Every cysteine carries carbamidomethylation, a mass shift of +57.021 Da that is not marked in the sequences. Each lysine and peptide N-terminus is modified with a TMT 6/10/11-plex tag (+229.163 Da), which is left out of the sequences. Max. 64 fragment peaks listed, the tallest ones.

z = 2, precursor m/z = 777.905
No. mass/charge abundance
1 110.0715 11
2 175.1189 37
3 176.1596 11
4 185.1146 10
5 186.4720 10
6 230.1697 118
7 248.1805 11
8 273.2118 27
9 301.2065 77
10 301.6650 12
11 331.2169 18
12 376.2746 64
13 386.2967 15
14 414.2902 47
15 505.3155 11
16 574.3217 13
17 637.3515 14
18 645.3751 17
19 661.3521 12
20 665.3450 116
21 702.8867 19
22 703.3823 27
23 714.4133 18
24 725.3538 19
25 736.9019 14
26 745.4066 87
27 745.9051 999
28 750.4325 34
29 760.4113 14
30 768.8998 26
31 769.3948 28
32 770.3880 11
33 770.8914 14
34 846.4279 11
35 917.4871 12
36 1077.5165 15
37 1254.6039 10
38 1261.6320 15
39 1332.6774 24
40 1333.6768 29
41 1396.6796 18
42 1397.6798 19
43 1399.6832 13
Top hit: AICSGQGM[+15.9949]EK (confidence 99%)
Intensity explained: 71%
Backbone bonds with an ion: 7 of 9
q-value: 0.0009
Source protein: 1-(5-phosphoribosyl)-5-[(5-phosphoribosylamino)methylideneamino] imidazole-4-carboxamide isomerase (hisA, A0A6P1ZFK2)
Protein positions: 68-77
Assigned peaks: 230.1697 is tag ion, 273.2118 is a_1, 301.2065 is b_1, 376.2746 is y_1, 386.2967 is a_2, 414.2902 is b_2, 505.3155 is y_2, 574.3217 is b_3, 645.3751 is y_4-64, 661.3521 is b_4, 745.9051 is parent-64^2, 768.8998 is parent-18^2, 769.3948 is parent-17^2, 846.4279 is b_6, 917.4871 is y_7-64, 1077.5165 is y_8-64, 1254.6039 is y_9

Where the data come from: Organism: Oceanidesulfovibrio marinus. Sample details: run type: fraction series; strain: CS1; material: cells. Proteolytic enzyme: trypsin. Mass spectrometer Q Exactive Plus, fragmentation HCD.